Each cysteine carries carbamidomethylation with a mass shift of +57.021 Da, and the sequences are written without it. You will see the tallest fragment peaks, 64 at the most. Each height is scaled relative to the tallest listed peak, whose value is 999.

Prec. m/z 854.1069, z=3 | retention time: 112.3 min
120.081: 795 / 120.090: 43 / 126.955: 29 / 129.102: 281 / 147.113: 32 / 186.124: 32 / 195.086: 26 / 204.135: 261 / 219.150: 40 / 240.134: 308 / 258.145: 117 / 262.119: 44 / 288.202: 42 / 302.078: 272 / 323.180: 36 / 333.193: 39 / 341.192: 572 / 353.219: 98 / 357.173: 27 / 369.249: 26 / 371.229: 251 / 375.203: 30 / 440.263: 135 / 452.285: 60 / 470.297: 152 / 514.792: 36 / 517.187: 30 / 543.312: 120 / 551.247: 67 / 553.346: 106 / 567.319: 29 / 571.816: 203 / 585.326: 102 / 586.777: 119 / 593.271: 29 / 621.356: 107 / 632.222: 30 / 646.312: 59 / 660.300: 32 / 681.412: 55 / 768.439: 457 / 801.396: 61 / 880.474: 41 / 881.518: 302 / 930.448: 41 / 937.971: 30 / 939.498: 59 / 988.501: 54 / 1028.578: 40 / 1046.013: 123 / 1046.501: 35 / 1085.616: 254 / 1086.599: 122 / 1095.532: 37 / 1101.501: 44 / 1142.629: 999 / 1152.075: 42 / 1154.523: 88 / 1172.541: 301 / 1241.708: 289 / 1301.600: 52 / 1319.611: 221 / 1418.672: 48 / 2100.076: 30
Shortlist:
1. EKLVDTN[Deamidated]GAGDAFVGGFLSQLVHGK (99%)
Modified residues: deamidation on N7; Molecular formula: C114H178N30O37; Calculated monoisotopic mass: 2559.2969 Da; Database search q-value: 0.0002
Peaks accounted for: y(11) (1142.629); F immonium (120.081); y(3) (341.192); y(7) (768.439); b(2)-H2O (240.134); y(8) (881.518); b(12) (1172.541); y(12) (1241.708); y(1)-H2O (129.102); y(2) (204.135); y(10) (1085.616); b(3) (371.229); b(13) (1319.611); y(11)++ (571.816); b(4) (470.297); y(4) (440.263); y(21)++ (1046.013); y(10)++ (543.312); b(12)++ (586.777); b(2) (258.145); y(12)++ (621.356); y(5) (553.346); b(5) (585.326); b(3)-H2O (353.219); b(12)-H2O (1154.523); b(11)++ (551.247); b(7) (801.396); b(4)-H2O (452.285); y(6) (681.412); y(20)++ (988.501); b(13)-H2O (1301.600); b(14) (1418.672); b(11) (1101.501); int(GGF) (262.119); y(23)++ (1152.075); y(18)++ (880.474); y(9) (1028.578); y(22)++ (1095.532); y(9)++ (514.792); y(3)-H2O (323.180); y(1) (147.113); y(2)-H2O (186.124); b(13)++ (660.300); int(AFVG) (375.203); y(19)++ (937.971); b(5)-H2O (567.319); int(HG) (195.086)

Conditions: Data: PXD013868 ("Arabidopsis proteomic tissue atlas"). The biological source of the sample is Arabidopsis thaliana. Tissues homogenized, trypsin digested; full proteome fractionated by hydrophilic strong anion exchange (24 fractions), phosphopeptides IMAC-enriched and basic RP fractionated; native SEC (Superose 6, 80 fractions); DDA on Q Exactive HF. Sample details: strain: Columbia-0; genotype: wild type. Protease: trypsin. Recorded with HCD fragmentation (instrument: Q Exactive HF).